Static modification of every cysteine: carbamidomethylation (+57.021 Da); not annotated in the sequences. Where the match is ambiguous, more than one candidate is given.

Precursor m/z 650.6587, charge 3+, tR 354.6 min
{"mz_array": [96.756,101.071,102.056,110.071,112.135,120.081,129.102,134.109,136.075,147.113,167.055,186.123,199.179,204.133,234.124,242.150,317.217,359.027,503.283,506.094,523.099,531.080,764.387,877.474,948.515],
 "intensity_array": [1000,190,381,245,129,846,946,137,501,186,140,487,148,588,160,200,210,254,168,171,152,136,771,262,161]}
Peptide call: GKEEGMLQEAINFGEIGK
P(correct): 0.90
PTMs: none
Formula: C84H136N22O29S
Theoretical neutral mass: 1948.9564 Da
Precursor mass error: -1.1 ppm
Protein match: enoyl-CoA hydratase (TRIADDRAFT_58079, B3S2M5)
Location: 287-304
Precursor neutral mass: 1948.954 Da
Order taken from the database: G1-K2, E3-E9, N12-F13, G14-E15
Peak identities:
147.11 y1
204.13 y2
317.22 y3
503.28 y5
764.39 y7
877.47 y8
948.52 y9
186.12 b2
129.10 y1-18
242.15 internal LQ
101.07 imm. Q
102.06 imm. E
120.08 imm. F

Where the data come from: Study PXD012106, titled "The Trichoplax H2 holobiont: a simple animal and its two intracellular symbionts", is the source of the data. The analysed material came from Trichoplax sp. H2. For digestion, trypsin was used. Precursors were fragmented using HCD; instrument: Q Exactive.